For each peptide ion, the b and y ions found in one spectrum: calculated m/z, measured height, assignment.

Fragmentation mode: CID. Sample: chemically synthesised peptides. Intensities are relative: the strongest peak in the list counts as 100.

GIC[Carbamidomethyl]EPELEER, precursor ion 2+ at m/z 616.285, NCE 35
304.162:3 <y2>
331.143:12 <b3>
386.695:1 <y6++>
433.204:5 <y3>
460.186:20 <b4>
531.232:100 <y8++>
546.288:3 <y4>
675.331:1 <y5>
686.281:2 <b6>
772.384:69 <y6>
799.365:5 <b7>
901.426:26 <y7>
928.408:4 <b8>
1057.451:2 <b9>
1061.457:12 <y8>

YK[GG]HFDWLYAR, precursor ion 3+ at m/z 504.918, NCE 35
175.119:4 <y1>
205.113:2 <y3++>
246.156:7 <y2>
261.655:5 <y4++>
272.137:5 <b3++>
345.672:2 <b4++>
354.695:7 <y5++>
403.185:27 <b5++>
406.208:5 <b2>
409.219:72 <y3>
412.208:2 <y6++>
485.743:100 <y7++>
496.225:54 <b6++>
522.303:27 <y4>
543.267:11 <b3>
552.767:65 <b7++>
554.272:10 <y8++>
634.298:6 <b8++>
669.817:3 <b9++>
675.341:8 <y9++>
690.336:4 <b4>
708.383:19 <y5>
805.363:6 <b5>
823.410:4 <y6>
991.442:2 <b6>

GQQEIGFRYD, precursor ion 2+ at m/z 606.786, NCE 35
186.087:3 <b2>
297.108:24 <y2>
314.146:6 <b3>
329.153:3 <y5++>
385.695:3 <y6++>
443.188:18 <b4>
450.217:3 <y7++>
453.209:50 <y3>
458.735:7 <b8++>
514.246:32 <y8++>
540.267:54 <b9++>
556.273:52 <b5>
578.275:13 <y9++>
600.278:15 <y4>
613.294:2 <b6>
657.299:100 <y5>
760.362:25 <b7>
770.383:39 <y6>
899.426:25 <y7>
916.464:46 <b8>
1027.484:23 <y8>

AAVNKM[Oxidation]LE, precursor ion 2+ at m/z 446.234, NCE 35
143.081:7 <b2>
148.060:17 <y1>
242.150:16 <b3>
242.648:3 <b5++>
261.145:8 <y2>
316.165:2 <b6++>
356.193:5 <b4>
372.707:10 <b7++>
375.197:100 <y6++>
408.180:3 <y3>
410.715:8 <y7++>
484.288:3 <b5>
536.275:11 <y4>
631.323:12 <b6>
650.318:54 <y5>
744.407:48 <b7>
749.386:30 <y6>
820.423:1 <y7>

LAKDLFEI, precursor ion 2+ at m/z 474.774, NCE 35
185.128:13 <b2>
261.145:16 <y2>
313.223:4 <b3>
344.705:1 <b6++>
408.213:19 <y3>
409.226:66 <b7++>
418.232:9 <y7++>
428.250:4 <b4>
521.297:2 <y4>
541.334:21 <b5>
636.324:4 <y5>
688.403:45 <b6>
764.419:43 <y6>
817.445:100 <b7>
835.456:11 <y7>

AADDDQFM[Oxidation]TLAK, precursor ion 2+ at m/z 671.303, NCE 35
218.150:15 <y2>
258.108:10 <b3>
331.234:12 <y3>
373.135:17 <b4>
432.282:52 <y4>
485.239:12 <y8++>
488.162:21 <b5>
542.753:9 <y9++>
579.317:62 <y5>
600.266:94 <y10++>
616.221:23 <b6>
635.785:21 <y11++>
726.385:100 <y6>
763.289:19 <b7>
854.444:57 <y7>
910.325:19 <b8>
969.471:61 <y8>
1011.372:8 <b9>
1084.498:36 <y9>
1124.456:23 <b10>
1195.494:24 <b11>
1199.525:34 <y10>

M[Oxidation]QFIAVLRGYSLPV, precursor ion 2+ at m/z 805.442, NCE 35
276.101:2 <b2>
328.223:4 <y3>
415.255:2 <y4>
423.170:7 <b3>
536.254:5 <b4>
578.318:1 <y5>
598.318:4 <b10++>
607.291:4 <b5>
635.340:3 <y6>
641.834:17 <b11++>
698.376:22 <b12++>
706.359:7 <b6>
746.903:7 <b13++>
791.441:10 <y7>
819.443:3 <b7>
904.525:13 <y8>
975.544:12 <b8>
1003.594:8 <y9>
1032.566:2 <b9>
1074.631:17 <y10>
1187.715:7 <y11>
1195.629:18 <b10>
1282.661:12 <b11>
1334.783:4 <y12>
1395.745:100 <b12>

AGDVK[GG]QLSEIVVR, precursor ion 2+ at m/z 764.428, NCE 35
244.093:7 <b3>
274.187:13 <y2>
343.161:8 <b4>
357.182:2 <b6++>
373.256:32 <y3>
457.241:4 <b8++>
486.340:31 <y4>
521.762:1 <b9++>
578.304:3 <b10++>
585.299:43 <b5>
593.351:77 <y9++>
615.382:28 <y5>
627.838:1 <b11++>
642.885:30 <y10++>
677.372:1 <b12++>
700.399:17 <y11++>
702.414:92 <y6>
713.358:23 <b6>
728.910:5 <y12++>
815.499:73 <y7>
826.442:35 <b7>
913.474:12 <b8>
943.557:100 <y8>
1042.516:14 <b9>
1155.600:23 <b10>
1185.695:29 <y9>
1254.669:18 <b11>
1353.737:25 <b12>

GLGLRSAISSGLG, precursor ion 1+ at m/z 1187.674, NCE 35
341.218:5 <b4>
420.209:2 <y5>
497.319:68 <b5>
533.293:5 <y6>
584.352:28 <b6>
655.389:27 <b7>
691.362:5 <y8>
768.473:35 <b8>
847.463:23 <y9>
855.505:25 <b9>
942.537:27 <b10>
960.547:28 <y10>
999.558:60 <b11>
1017.569:77 <y11>
1112.642:100 <b12>
1130.653:65 <y12>

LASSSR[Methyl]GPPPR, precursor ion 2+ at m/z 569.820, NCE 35
175.119:10 <y1>
185.128:10 <b2>
262.153:1 <y5++>
272.172:7 <y2>
337.185:1 <b7++>
347.211:4 <y6++>
359.193:4 <b4>
369.224:3 <y3>
385.711:4 <b8++>
390.727:9 <y7++>
434.238:13 <b9++>
446.225:3 <b5>
466.277:37 <y4>
477.759:15 <y9++>
482.764:6 <b10++>
513.278:17 <y10++>
523.299:100 <y5>
616.341:23 <b6>
673.363:19 <b7>
693.415:2 <y6>
770.416:18 <b8>
867.480:8 <y8>
964.521:13 <b10>

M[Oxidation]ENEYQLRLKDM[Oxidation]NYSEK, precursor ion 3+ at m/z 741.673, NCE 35
277.085:4 <b2>
520.171:9 <b4>
526.251:9 <y4>
650.322:22 <y10++>
661.332:4 <b10++>
683.234:4 <b5>
706.864:9 <y11++>
718.846:22 <b11++>
770.893:13 <y12++>
787.329:22 <y6>
811.293:26 <b6>
852.425:52 <y13++>
902.356:22 <y7>
916.946:35 <y14++>
924.377:4 <b7>
973.967:100 <y15++>
1030.451:13 <y8>
1038.489:22 <y16++>

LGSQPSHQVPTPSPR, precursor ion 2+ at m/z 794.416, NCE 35
272.172:3 <y2>
377.216:4 <y7++>
386.203:7 <b4>
456.257:13 <y4>
483.256:1 <b5>
509.775:2 <y9++>
516.267:2 <b10++>
557.304:4 <y5>
566.791:2 <b11++>
570.288:1 <b6>
601.817:23 <y11++>
654.357:100 <y6>
665.847:4 <y12++>
707.347:11 <b7>
709.363:12 <y13++>
737.873:10 <y14++>
753.425:30 <y7>
835.406:18 <b8>
881.484:20 <y8>
934.474:59 <b9>
1018.543:13 <y9>
1031.527:3 <b10>
1105.575:8 <y10>
1132.575:6 <b11>
1202.628:64 <y11>
1316.659:3 <b13>

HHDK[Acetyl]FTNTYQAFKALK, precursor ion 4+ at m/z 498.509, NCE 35
147.113:3 <y1>
195.580:3 <b3++>
230.168:1 <y4++>
260.197:3 <y2>
269.169:1 <y7+++>
270.129:4 <b6+++>
275.125:23 <b2>
280.632:58 <b4++>
303.702:4 <y5++>
323.524:1 <y8+++>
331.234:23 <y3>
339.221:6 <y6++>
341.826:4 <b8+++>
354.167:38 <b5++>
357.206:3 <y9+++>
390.152:22 <b3>
395.221:7 <y10+++>
396.181:76 <b9+++>
403.250:13 <y7++>
404.690:68 <b6++>
428.903:29 <y11+++>
438.867:9 <b10+++>
459.329:10 <y4>
461.712:14 <b7++>
462.546:20 <b11+++>
477.926:9 <y12+++>
484.782:38 <y8++>
512.236:69 <b8++>
534.628:10 <y13+++>
535.306:91 <y9++>
554.267:3 <b13+++>
560.258:77 <b4>
572.970:24 <y14+++>
577.946:4 <b14+++>
592.327:100 <y10++>
606.397:20 <y5>
615.641:6 <b15+++>
618.656:7 <y15+++>
642.851:100 <y11++>
657.797:9 <b10++>
677.434:40 <y6>
693.315:6 <b11++>
707.326:63 <b5>
716.385:73 <y12++>
766.849:6 <b12++>
801.438:7 <y13++>
805.493:29 <y7>
808.374:7 <b6>
830.897:2 <b13++>
866.416:11 <b14++>
922.417:2 <b7>
922.958:2 <b15++>
968.556:2 <y8>